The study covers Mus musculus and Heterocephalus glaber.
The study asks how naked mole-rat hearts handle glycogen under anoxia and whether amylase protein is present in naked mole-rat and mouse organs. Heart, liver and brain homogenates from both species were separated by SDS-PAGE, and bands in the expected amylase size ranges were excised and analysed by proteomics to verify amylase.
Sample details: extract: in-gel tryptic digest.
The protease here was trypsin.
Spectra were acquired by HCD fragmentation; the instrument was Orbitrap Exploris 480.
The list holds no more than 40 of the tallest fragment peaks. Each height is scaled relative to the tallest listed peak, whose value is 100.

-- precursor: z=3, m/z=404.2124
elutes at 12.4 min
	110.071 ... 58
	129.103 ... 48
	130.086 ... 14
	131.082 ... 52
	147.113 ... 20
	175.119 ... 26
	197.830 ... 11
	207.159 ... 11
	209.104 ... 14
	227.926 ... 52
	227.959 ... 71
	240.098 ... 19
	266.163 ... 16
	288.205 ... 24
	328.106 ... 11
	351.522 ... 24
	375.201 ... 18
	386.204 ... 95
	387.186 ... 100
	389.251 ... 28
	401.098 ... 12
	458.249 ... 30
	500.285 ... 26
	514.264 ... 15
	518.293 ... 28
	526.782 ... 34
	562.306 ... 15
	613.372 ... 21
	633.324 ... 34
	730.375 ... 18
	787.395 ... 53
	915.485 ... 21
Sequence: SAHKGPDETLR
Posterior probability: 99%
Modified residues: none
Explained intensity: 51%
Bond coverage: 10 of 10
Specificity: one end was not made by the enzyme
Peak annotations:
110.071	H immonium
787.395	y7
131.082	a2
633.324	y5
526.782	y9^2+
458.249	y8^2+
389.251	y3
518.293	y4
175.119	y1
500.285	y4-H2O
351.522	y9^3+
288.205	y2
915.485	y8
375.201	y10^3+
730.375	y6
266.163	internal HK
562.306	y10^2+
209.104	internal AH